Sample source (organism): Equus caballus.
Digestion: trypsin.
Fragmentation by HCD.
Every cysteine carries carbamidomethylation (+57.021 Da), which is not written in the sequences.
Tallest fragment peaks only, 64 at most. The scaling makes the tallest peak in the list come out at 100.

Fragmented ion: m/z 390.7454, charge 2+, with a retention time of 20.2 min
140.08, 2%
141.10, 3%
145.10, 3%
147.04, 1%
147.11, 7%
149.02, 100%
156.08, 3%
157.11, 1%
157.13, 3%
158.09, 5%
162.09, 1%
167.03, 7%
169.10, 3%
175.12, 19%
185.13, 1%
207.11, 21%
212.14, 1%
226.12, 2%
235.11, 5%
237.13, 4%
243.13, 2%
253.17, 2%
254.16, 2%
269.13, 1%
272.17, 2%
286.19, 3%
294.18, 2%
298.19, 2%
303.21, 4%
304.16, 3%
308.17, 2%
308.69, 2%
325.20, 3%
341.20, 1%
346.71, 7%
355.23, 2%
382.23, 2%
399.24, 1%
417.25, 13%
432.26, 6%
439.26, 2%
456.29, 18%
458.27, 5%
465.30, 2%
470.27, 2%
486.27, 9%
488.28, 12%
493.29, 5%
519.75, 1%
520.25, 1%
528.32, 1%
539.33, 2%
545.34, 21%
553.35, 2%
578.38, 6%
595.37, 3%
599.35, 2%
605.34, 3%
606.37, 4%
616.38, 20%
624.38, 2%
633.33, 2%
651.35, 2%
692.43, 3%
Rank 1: RAPLAPR
Chance of being right: 80%
Not ruled out: APRPALR, 5%
The evidence is split between these peptides.
Measured neutral mass: 779.476 Da
Annotated peaks under the best match: y(1) (175.12), y(4) (456.29), a(6) (578.38), y(1)-NH3 (158.09), b(6) (606.37), b(3) (325.20), y(2) (272.17), y(4)-NH3 (439.26), y(2)-H2O (254.16), y(6) (624.38), y(5) (553.35), b(3)-NH3 (308.17), p-NH3(2+) (382.23), y(1)-H2O (157.11)